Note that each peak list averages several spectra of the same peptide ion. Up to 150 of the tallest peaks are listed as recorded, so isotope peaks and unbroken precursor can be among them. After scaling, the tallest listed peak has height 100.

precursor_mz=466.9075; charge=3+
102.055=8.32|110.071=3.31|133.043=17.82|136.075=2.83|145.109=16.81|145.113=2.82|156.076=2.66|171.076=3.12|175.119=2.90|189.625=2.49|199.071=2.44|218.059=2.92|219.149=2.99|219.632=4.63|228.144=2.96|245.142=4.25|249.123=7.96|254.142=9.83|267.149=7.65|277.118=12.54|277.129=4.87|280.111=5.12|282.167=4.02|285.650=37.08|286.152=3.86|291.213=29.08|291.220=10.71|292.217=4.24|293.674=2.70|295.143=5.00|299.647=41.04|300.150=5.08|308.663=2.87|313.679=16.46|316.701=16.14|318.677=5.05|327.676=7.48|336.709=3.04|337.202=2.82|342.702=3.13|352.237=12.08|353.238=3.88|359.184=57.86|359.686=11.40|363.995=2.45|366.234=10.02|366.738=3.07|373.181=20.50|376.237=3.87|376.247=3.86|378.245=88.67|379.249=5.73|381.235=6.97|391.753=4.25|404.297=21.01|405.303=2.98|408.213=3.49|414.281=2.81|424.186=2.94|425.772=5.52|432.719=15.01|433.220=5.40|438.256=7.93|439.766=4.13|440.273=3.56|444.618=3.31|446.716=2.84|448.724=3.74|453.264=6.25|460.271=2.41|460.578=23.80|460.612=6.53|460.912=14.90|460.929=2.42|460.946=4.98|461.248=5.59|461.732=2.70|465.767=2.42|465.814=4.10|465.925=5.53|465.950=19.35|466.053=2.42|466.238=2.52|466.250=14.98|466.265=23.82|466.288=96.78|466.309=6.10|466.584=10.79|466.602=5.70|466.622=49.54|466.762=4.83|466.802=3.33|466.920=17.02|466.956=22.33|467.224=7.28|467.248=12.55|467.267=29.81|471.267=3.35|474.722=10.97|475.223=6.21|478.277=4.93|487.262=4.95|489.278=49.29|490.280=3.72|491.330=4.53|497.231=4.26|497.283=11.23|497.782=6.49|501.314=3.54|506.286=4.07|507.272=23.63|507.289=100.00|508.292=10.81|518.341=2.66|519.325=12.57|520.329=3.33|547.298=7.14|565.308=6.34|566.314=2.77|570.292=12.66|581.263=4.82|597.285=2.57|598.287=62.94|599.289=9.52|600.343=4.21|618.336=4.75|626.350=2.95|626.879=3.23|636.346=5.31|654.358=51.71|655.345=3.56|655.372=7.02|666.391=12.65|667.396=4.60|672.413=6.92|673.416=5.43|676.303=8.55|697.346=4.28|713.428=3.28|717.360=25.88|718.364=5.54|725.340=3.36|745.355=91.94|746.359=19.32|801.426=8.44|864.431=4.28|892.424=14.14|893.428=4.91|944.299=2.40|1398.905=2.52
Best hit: (+144.10)-HVGC(+57.02)FFESK(+144.10)
Confidence: 99%
PTMs: an iTRAQ 4-plex tag on the N-terminus, carbamidomethylation on C4 and an iTRAQ 4-plex tag on K9; Molecular formula: C58[13C]6H95N15[15N]2O16S; Matched intensity: 46%; Backbone bonds with an ion: 8 of 8; Residues whose order the peaks leave open: none
Fragment ions: 102.06 Imm-E, 110.07 Imm-H, 133.04 Imm-C(cam), 145.11 intact tag, 189.63 y2(2+), 218.06 internal GC(+57.02), 219.63 b3(2+), 245.14 y3-H2O(2+), 249.12 internal FE-CO, 267.15 internal FF-CO, 277.12 internal FE, 282.17 b1, 291.21 y1, 292.22 y1 isotope, 295.14 internal FF, 299.65 b4(2+), 300.15 b4(2+) isotope, 318.68 y4-H2O(2+), 373.18 b5(2+), 378.25 y2, 379.25 y2 isotope, 381.24 b2, 424.19 internal FFE, 438.26 b3, 446.72 b6(2+), 489.28 y3-H2O, 490.28 y3-H2O isotope, 507.29 y3, 508.29 y3 isotope, 570.29 a4, 598.29 b4, 599.29 b4 isotope, 636.35 y4-H2O, 654.36 y4, 655.37 y4 isotope, 717.36 a5, 718.36 a5 isotope, 745.36 b5, 746.36 b5 isotope, 801.43 y5, 864.43 a6, 892.42 b6, 893.43 b6 isotope

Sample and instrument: Sample organism: Plasmodium falciparum. Dissociation method: HCD.